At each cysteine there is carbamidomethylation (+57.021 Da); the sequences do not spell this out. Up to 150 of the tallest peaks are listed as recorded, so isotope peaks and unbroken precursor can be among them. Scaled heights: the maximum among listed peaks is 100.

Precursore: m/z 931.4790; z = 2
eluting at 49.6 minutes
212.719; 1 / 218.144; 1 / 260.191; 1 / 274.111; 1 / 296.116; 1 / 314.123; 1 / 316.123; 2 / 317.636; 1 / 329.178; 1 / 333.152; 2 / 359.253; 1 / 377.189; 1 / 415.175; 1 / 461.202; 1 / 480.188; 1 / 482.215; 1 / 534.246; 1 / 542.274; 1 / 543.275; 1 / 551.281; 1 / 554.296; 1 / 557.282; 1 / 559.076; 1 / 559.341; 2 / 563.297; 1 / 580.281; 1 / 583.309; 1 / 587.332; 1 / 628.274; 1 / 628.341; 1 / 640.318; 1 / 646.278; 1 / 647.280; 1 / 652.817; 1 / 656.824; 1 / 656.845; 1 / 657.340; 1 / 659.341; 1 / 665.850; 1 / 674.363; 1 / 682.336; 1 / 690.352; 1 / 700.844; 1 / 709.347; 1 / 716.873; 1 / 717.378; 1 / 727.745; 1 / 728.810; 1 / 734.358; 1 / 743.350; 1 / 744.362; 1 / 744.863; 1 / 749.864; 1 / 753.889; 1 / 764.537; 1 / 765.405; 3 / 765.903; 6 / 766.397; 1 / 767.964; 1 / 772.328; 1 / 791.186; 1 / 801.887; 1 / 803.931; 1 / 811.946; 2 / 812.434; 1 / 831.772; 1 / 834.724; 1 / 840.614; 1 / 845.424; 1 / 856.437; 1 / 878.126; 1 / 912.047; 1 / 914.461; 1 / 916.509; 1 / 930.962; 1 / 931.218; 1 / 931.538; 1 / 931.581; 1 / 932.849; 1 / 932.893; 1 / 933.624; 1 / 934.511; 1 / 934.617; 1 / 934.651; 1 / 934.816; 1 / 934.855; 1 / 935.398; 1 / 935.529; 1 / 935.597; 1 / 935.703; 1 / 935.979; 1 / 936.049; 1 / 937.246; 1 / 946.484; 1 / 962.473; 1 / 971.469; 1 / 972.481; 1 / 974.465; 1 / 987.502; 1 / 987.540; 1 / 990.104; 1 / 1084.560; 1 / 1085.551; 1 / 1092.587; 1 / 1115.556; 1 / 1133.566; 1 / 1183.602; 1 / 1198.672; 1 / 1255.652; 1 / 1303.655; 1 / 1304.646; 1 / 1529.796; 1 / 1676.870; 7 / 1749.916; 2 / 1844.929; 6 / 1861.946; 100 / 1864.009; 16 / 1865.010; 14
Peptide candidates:
- NAFPTDTKAELDLVEAK: 0.90
Modified residues: none
Calculated monoisotopic mass: 1860.9469 Da
Bond coverage: 8 of 16
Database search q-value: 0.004
Observed mass: 1860.943 Da
Specificity: one end was not made by the enzyme
Order taken from the database: N1-A2, T5-D6, T7-K8, E10-L11, L13-K17
Ions assigned: b(3)-NH3+ (316.123), y(3)-H2O+ (329.178), b(3)+ (333.152), y(5)+ (559.341), b(6)-H2O+ (628.274), b(6)+ (646.278), b(6)+ iso1 (647.280), y(6)+ (674.363), y(13)++ (716.873), y(13)++ iso1 (717.378), b(14)-NH3++ (749.864), y(14)++ (765.405), y(8)+ (916.509), y(9)+ (987.540), y(11)-H2O+ (1198.672), y(14)+ (1529.796), y(15)+ (1676.870), precursor+ (1861.946)

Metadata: The proteins had been digested by trypsin.